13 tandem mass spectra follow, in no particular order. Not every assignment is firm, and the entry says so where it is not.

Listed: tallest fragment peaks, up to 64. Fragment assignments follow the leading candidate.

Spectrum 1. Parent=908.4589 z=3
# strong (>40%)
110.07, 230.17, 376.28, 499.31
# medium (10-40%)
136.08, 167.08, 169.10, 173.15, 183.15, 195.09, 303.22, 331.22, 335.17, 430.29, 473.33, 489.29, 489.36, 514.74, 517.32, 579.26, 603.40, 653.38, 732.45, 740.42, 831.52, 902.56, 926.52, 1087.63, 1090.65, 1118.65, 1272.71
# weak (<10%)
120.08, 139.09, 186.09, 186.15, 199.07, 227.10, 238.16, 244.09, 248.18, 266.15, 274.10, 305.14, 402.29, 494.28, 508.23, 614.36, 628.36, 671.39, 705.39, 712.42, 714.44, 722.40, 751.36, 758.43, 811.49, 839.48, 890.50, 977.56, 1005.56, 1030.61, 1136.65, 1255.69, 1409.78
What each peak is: 376.28 -> y1 +K[TMT6plex]; 489.36 -> y2 +L; 603.40 -> y3 +N; 732.45 -> y4 +E; 831.52 -> y5 +V; 902.56 -> y6 +A; 1030.61 -> y7 +Q; 1087.63 -> y8 +G; 1272.71 -> y10 +GQ; 1409.78 -> y11 +H; 705.39 -> y11^2+; 331.22 -> b1 +[TMT6plex]-T; 430.29 -> b2 +V; 517.32 -> b3 +S; 671.39 -> b5 +PG; 714.44 -> y4-H2O; 1255.69 -> y10-NH3; 499.31 -> b3-H2O; 653.38 -> b5-H2O; 740.42 -> b6-H3PO4; 839.48 -> b7-H3PO4; 303.22 -> a1; 402.29 -> a2; 186.09 -> GQ internal; 195.09 -> HG internal; 244.09 -> EN internal; 110.07 -> immonium H; 230.17 -> whole tag
ID: [TMT6plex]-TVSPGS[Phospho]VS[Phospho]PIHGQGQAVENLK[TMT6plex] [uncertain, 60%]; else [TMT6plex]-TVS[Phospho]PGSVS[Phospho]PIHGQGQAVENLK[TMT6plex] [uncertain, 40%]
The peaks do not settle the modification site.
Protein's organism: Mus musculus | Measured neutral mass: 2722.355 Da

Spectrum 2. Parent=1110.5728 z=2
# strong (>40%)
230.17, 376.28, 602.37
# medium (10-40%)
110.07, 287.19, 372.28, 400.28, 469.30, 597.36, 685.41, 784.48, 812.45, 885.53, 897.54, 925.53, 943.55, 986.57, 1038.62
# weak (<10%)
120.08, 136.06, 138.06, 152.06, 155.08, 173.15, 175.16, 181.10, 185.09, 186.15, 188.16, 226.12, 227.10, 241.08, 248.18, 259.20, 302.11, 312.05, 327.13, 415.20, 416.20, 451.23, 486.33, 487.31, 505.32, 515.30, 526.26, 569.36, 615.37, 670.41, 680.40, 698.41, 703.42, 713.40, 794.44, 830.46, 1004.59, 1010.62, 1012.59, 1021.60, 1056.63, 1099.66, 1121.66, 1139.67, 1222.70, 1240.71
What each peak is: 376.28 -> y1 +K[TMT6plex]; 505.32 -> y2 +E; 602.37 -> y3 +P; 287.19 -> b1 +[TMT6plex]-G; 400.28 -> b2 +I; 487.31 -> b3 +S; 615.37 -> b4 +Q; 685.41 -> y4-H3PO4; 784.48 -> y5-H3PO4; 885.53 -> y6-H3PO4; 986.57 -> y7-H3PO4; 1099.66 -> y8-H3PO4; 469.30 -> b3-H2O; 597.36 -> b4-H2O; 698.41 -> b5-H3PO4; 812.45 -> b6-H3PO4; 925.53 -> b7-H3PO4; 1038.62 -> b8-H3PO4; 1139.67 -> b9-H3PO4; 1240.71 -> b10-H3PO4; 259.20 -> a1; 372.28 -> a2; 227.10 -> PE internal; 230.17 -> whole tag
ID: [TMT6plex]-GISQT[Phospho]NLITTVT[Phospho]PEK[TMT6plex] [favoured, 80%]; else [TMT6plex]-GIS[Phospho]QTNLITTVT[Phospho]PEK[TMT6plex] [outside chance, 15%]
The peaks do not settle the modification site.
Protein's organism: Mus musculus | Measured neutral mass: 2219.131 Da

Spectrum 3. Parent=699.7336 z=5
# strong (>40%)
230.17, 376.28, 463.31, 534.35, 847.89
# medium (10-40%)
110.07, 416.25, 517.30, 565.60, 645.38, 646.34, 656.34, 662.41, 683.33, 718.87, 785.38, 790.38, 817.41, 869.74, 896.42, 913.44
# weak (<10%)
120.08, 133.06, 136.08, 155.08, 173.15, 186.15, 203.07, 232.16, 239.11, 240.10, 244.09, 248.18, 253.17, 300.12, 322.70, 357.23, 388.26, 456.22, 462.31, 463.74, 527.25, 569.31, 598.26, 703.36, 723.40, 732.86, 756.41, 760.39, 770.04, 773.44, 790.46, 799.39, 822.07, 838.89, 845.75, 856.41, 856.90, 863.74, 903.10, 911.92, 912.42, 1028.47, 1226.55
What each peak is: -
ID: no confident match
Measured neutral mass: 3493.632 Da

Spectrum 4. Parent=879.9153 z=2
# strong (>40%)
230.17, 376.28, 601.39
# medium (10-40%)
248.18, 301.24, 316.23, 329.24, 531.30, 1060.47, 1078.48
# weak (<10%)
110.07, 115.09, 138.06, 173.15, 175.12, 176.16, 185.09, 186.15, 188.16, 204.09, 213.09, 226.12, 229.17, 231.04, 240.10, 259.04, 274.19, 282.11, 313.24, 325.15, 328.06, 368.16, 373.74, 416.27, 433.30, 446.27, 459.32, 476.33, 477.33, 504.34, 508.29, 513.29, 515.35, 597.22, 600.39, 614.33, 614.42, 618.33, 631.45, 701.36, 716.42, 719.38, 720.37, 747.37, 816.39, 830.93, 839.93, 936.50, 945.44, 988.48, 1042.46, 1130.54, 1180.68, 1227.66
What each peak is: 376.28 -> y1 +K[TMT6plex]; 504.34 -> y2 +Q; 601.39 -> y3 +P; 716.42 -> y4 +D; 329.24 -> b1 +[TMT6plex]-V; 416.27 -> b2 +S; 531.30 -> b3 +D; 618.33 -> b4 +S; 747.37 -> b5 +E; 513.29 -> b3-H2O; 816.39 -> b6-H3PO4; 945.44 -> b7-H3PO4; 1060.47 -> b8-H3PO4; 301.24 -> a1; 719.38 -> a5; 830.93 -> parent-H3PO4^2+; 185.09 -> DP-CO internal; 213.09 -> DP internal; 226.12 -> PQ internal; 230.17 -> whole tag; 720.37 -> a5 isotope
ID: [TMT6plex]-VSDSES[Phospho]EDPQK[TMT6plex] [secure, 99%]
Modifications: a TMT 6/10/11-plex tag on the N-terminus, phosphorylation on S6 and a TMT 6/10/11-plex tag on K11 | Elemental formula: C64[13C]8H118N15[15N]2O31P | Bond coverage: 9 of 10 | Protein's organism: Mus musculus | Measured neutral mass: 1757.816 Da | Order not fixed by the main ion series: S6-E7

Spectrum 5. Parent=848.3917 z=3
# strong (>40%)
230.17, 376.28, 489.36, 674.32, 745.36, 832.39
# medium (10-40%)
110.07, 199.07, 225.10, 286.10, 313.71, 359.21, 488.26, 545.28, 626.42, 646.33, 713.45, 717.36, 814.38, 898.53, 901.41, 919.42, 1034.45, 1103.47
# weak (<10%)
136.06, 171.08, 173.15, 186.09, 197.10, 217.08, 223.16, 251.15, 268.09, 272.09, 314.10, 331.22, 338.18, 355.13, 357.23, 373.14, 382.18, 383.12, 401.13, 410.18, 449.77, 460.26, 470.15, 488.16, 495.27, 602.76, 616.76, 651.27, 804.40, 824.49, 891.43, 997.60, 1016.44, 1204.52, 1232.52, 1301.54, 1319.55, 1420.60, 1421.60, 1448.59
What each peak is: 376.28 -> y1 +K[TMT6plex]; 489.36 -> y2 +I; 626.42 -> y3 +H; 313.71 -> y3^2+; 713.45 -> y4 +S; 357.23 -> y4^2+; 898.53 -> y6 +GQ; 449.77 -> y6^2+; 997.60 -> y7 +V; 359.21 -> b1 +[TMT6plex]-E; 488.26 -> b2 +E; 545.28 -> b3 +G; 674.32 -> b4 +E; 745.36 -> b5 +A; 832.39 -> b6 +S; 919.42 -> b7 +S; 1034.45 -> b8 +D; 824.49 -> y5-NH3; 814.38 -> b6-H2O; 901.41 -> b7-H2O; 1016.44 -> b8-H2O; 1103.47 -> b9-H3PO4; 1232.52 -> b10-H3PO4; 1319.55 -> b11-H3PO4; 1448.59 -> b12-H3PO4; 331.22 -> a1; 460.26 -> a2; 646.33 -> a4; 717.36 -> a5; 804.40 -> a6; 891.43 -> a7; 186.09 -> GQ internal; 197.10 -> SH-CO internal; 199.07 -> ES-H2O internal; 217.08 -> ES internal; 223.16 -> HI-CO internal; 225.10 -> SH internal; 251.15 -> HI internal; 338.18 -> SHI internal; 410.18 -> GQSH internal; 110.07 -> immonium H; 230.17 -> whole tag
ID: [TMT6plex]-EEGEASSDS[Phospho]ESEVGQSHIK[TMT6plex] [probable, 85%]; else [TMT6plex]-EEGEASSDSES[Phospho]EVGQSHIK[TMT6plex] [outside chance, 15%]
The peaks do not settle the modification site.
Modifications: a TMT 6/10/11-plex tag on the N-terminus, phosphorylation on S9 and a TMT 6/10/11-plex tag on K19 | Elemental formula: C95[13C]8H166N25[15N]2O45P | Bond coverage: 14 of 18 | Protein's organism: Mus musculus | Measured neutral mass: 2542.153 Da | Order not fixed by the main ion series: S9-E12, G14-Q15

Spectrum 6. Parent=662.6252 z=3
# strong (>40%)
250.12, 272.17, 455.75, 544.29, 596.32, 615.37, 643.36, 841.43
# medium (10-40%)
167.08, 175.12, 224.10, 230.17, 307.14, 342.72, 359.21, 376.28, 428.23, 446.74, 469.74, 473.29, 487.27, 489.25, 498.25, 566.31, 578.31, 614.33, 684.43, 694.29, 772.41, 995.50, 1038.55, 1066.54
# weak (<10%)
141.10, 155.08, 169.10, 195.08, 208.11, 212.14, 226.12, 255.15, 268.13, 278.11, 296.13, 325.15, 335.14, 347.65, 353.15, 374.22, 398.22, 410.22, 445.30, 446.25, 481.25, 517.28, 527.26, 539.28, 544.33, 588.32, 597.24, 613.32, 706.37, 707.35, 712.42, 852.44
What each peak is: 175.12 -> y1 +R; 272.17 -> y2 +P; 597.24 -> y5 +ASS[Phospho]; 694.29 -> y6 +P; 347.65 -> y6^2+; 359.21 -> b1 +[TMT6plex]-E; 487.27 -> b2 +Q; 544.29 -> b3 +G; 643.36 -> b4 +V; 772.41 -> b5 +E; 255.15 -> y2-NH3; 428.23 -> y4-H3PO4; 596.32 -> y6-H3PO4; 852.44 -> y9-H3PO4; 841.43 -> b6-H3PO4; 995.50 -> b8-H3PO4; 1066.54 -> b9-H3PO4; 615.37 -> a4; 141.10 -> PA-CO internal; 155.08 -> PG internal; 169.10 -> PA internal; 226.12 -> QP internal; 230.17 -> whole tag
ID: [TMT6plex]-EQGVES[Phospho]PGAQPASS[Phospho]PR [secure, 98%]
Modifications: a TMT 6/10/11-plex tag on the N-terminus, phosphorylation on S6 and phosphorylation on S14 | Elemental formula: C73[13C]4H127N22[15N]O34P2 | Bond coverage: 9 of 15 | Protein's organism: Mus musculus | Measured neutral mass: 1984.854 Da | Order not fixed by the main ion series: S6-Q10, A12-S14

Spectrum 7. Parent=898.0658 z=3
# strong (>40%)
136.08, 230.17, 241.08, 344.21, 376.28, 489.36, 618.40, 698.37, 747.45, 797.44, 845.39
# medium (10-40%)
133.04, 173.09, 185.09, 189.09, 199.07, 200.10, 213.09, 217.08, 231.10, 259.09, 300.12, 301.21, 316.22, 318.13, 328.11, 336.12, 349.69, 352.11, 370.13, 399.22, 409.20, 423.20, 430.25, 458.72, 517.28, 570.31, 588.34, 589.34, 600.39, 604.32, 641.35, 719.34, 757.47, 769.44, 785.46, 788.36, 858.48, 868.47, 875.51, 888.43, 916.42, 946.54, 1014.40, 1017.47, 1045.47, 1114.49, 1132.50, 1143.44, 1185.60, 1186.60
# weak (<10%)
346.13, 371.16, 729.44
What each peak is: 376.28 -> y1 +K[TMT6plex]; 489.36 -> y2 +L; 618.40 -> y3 +E; 747.45 -> y4 +E; 875.51 -> y5 +Q; 946.54 -> y6 +A; 301.21 -> b1 +[TMT6plex]-A; 430.25 -> b2 +E; 517.28 -> b3 +S; 604.32 -> b4 +S; 719.34 -> b5 +D; 1014.40 -> b8 +S[Phospho]GA; 1143.44 -> b9 +E; 600.39 -> y3-H2O; 729.44 -> y4-H2O; 858.48 -> y5-NH3; 788.36 -> b6-H3PO4; 845.39 -> b7-H3PO4; 916.42 -> b8-H3PO4; 1045.47 -> b9-H3PO4; 1132.50 -> b10-H3PO4; 328.11 -> ESE-H2O internal; 346.13 -> ESE internal; 230.17 -> whole tag
ID: [TMT6plex]-AESSDS[Phospho]GAESEEEEAQEELK[TMT6plex] [secure, 98%]
Modifications: a TMT 6/10/11-plex tag on the N-terminus, phosphorylation on S6 and a TMT 6/10/11-plex tag on K20 | Elemental formula: C100[13C]8H173N24[15N]2O51P | Bond coverage: 13 of 19 | Protein's organism: Mus musculus | Measured neutral mass: 2691.176 Da | Order not fixed by the main ion series: S6-A8, S10-E14

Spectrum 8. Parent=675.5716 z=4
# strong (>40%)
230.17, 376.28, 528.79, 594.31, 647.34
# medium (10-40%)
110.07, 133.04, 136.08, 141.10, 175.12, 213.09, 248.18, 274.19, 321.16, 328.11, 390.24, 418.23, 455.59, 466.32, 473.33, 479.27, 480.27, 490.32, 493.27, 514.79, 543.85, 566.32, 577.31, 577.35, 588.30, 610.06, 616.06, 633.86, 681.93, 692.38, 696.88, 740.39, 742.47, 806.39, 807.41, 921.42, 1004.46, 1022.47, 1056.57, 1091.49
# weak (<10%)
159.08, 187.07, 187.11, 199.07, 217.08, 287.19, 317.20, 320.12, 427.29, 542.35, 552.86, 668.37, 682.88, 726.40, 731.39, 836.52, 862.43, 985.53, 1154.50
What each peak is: 376.28 -> y1 +K[TMT6plex]; 490.32 -> y2 +N; 577.35 -> y3 +S; 692.38 -> y4 +D; 807.41 -> y5 +D; 985.53 -> b7; 493.27 -> b7^2+; 1056.57 -> b8 +A; 528.79 -> b8^2+; 577.31 -> b9^2+ +P; 633.86 -> b10^2+ +L; 1004.46 -> b17^2+; 1022.47 -> y18-H3PO4^2+; 668.37 -> b11-H3PO4^2+; 696.88 -> b12-H3PO4^2+; 740.39 -> b13-H3PO4^2+; 862.43 -> b15-H3PO4^2+; 230.17 -> whole tag
ID: [TMT6plex]-TARPNSEAPLS[Phospho]GSEDADDSNK[TMT6plex] [probable, 95%]
Modifications: a TMT 6/10/11-plex tag on the N-terminus, phosphorylation on S11 and a TMT 6/10/11-plex tag on K21 | Elemental formula: C101[13C]8H178N29[15N]2O46P | Bond coverage: 9 of 20 | Protein's organism: Mus musculus | Measured neutral mass: 2698.257 Da | Order not fixed by the main ion series: T1-E7, S11-A16

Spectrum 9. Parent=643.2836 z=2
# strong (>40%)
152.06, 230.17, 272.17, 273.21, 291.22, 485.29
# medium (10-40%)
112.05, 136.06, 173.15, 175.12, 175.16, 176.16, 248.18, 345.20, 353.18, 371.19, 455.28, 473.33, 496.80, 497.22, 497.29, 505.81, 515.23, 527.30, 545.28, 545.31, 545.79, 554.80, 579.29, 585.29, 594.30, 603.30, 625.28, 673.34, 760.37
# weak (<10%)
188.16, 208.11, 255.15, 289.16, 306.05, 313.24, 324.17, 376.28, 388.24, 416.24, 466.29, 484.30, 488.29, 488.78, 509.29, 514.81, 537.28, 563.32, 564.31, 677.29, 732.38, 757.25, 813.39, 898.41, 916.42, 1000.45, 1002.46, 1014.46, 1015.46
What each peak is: -
ID: no confident match
Measured neutral mass: 1284.553 Da

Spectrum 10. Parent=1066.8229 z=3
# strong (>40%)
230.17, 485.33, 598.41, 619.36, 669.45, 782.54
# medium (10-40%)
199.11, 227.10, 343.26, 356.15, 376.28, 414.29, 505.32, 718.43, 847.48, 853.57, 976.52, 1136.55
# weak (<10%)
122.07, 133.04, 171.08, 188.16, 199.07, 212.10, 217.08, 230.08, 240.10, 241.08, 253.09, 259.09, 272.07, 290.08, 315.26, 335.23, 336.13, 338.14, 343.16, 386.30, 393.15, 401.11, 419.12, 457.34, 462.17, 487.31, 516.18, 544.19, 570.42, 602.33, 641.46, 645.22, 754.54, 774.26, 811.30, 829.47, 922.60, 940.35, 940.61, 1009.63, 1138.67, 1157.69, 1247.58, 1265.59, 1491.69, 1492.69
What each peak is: -
ID: no confident match
Measured neutral mass: 3197.447 Da

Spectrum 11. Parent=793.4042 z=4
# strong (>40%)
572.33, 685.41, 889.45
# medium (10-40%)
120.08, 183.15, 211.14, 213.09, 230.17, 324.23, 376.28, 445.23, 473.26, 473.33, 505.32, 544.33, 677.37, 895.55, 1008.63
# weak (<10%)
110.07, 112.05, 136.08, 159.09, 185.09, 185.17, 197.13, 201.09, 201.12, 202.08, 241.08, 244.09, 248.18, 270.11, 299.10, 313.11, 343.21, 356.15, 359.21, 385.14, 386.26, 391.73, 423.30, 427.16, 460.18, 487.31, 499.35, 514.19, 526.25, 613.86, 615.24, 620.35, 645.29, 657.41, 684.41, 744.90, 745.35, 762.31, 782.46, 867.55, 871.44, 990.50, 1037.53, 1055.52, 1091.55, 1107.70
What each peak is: 376.28 -> y1 +K[TMT6plex]; 505.32 -> y2 +E; 620.35 -> y3 +D; 677.37 -> y4 +G; 889.45 -> y6 +PD; 445.23 -> y6^2+; 990.50 -> y7 +T; 1091.55 -> y8 +T; 359.21 -> b1 +[TMT6plex]-E; 473.26 -> b2 +N; 572.33 -> b3 +V; 685.41 -> b4 +I; 782.46 -> b5 +P; 895.55 -> b6 +L; 1008.63 -> b7 +L; 1107.70 -> b8 +V; 487.31 -> y2-H2O; 871.44 -> y6-H2O; 544.33 -> a3; 657.41 -> a4; 867.55 -> a6; 183.15 -> IP-CO internal; 185.09 -> PD-CO internal; 201.12 -> VT internal; 202.08 -> NS internal; 211.14 -> IP internal; 213.09 -> PD internal; 244.09 -> DQ internal; 270.11 -> PDG internal; 324.23 -> IPL internal; 385.14 -> PDGD internal; 423.30 -> VIPL internal; 120.08 -> immonium F; 230.17 -> whole tag
ID: [TMT6plex]-ENVIPLLVTS[Phospho]NSDQFLTTPDGDEK[TMT6plex] [uncertain, 40%]; else [TMT6plex]-ENVIPLLVTSNS[Phospho]DQFLTTPDGDEK[TMT6plex] [uncertain, 40%]; else [TMT6plex]-ENVIPLLVT[Phospho]SNSDQFLTTPDGDEK[TMT6plex] [outside chance, 20%]
The peaks do not settle the modification site.
Protein's organism: Mus musculus | Measured neutral mass: 3169.588 Da

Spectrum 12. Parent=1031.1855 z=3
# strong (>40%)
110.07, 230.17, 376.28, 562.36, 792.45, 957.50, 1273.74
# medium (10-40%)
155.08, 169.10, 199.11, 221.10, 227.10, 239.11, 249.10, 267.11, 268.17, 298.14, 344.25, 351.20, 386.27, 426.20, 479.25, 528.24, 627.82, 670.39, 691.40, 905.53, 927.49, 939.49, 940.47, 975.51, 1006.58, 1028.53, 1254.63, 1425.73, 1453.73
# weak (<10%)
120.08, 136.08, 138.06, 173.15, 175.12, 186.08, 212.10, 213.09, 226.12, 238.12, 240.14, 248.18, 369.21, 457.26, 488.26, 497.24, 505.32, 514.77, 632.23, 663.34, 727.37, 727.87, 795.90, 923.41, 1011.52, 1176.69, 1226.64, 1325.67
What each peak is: -
ID: unassigned
Measured neutral mass: 3090.535 Da

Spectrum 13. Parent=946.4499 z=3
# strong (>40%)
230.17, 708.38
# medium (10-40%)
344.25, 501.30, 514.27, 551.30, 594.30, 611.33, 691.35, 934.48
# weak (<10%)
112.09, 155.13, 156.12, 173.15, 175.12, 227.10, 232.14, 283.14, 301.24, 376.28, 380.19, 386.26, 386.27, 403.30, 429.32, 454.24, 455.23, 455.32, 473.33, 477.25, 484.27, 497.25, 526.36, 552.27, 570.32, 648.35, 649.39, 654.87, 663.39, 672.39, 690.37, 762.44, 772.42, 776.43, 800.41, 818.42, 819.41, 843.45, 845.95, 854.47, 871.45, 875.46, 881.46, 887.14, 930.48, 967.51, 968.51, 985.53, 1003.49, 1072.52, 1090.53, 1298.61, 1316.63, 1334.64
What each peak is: 175.12 -> y1 +R; 232.14 -> y2 +G; 514.27 -> y5 +PGQ; 611.33 -> y6 +P; 708.38 -> y7 +P; 934.48 -> y9 +PE; 386.27 -> b1 +[TMT6plex]-R; 501.30 -> b2 +D; 497.25 -> y5-NH3; 594.30 -> y6-NH3; 691.35 -> y7-NH3; 819.41 -> y8-H2O; 1003.49 -> y10-H3PO4; 1090.53 -> y11-H3PO4; 1316.63 -> y13-H3PO4; 484.27 -> b2-NH3; 570.32 -> b3-H3PO4; 800.41 -> b5-H3PO4; 871.45 -> b6-H3PO4; 968.51 -> b7-H3PO4; 663.39 -> b8-H3PO4^2+; 776.43 -> b10-H3PO4^2+; 227.10 -> PE internal; 283.14 -> PGQ internal; 380.19 -> PPGQ internal; 455.32 -> PK[TMT6plex] internal; 477.25 -> PPPGQ internal; 526.36 -> APK[TMT6plex] internal; 112.09 -> immonium R-NH3; 230.17 -> whole tag
ID: [TMT6plex]-RDS[Phospho]TEAPK[TMT6plex]PESS[Phospho]PEPPPGQGR [favoured, 70%]; else [TMT6plex]-RDST[Phospho]EAPK[TMT6plex]PESS[Phospho]PEPPPGQGR [outside chance, 15%]; else [TMT6plex]-RDS[Phospho]TEAPK[TMT6plex]PES[Phospho]SPEPPPGQGR [outside chance, 10%]
The peaks do not settle the modification site.
Protein's organism: Mus musculus | Measured neutral mass: 2836.328 Da

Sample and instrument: Sample from Mus musculus.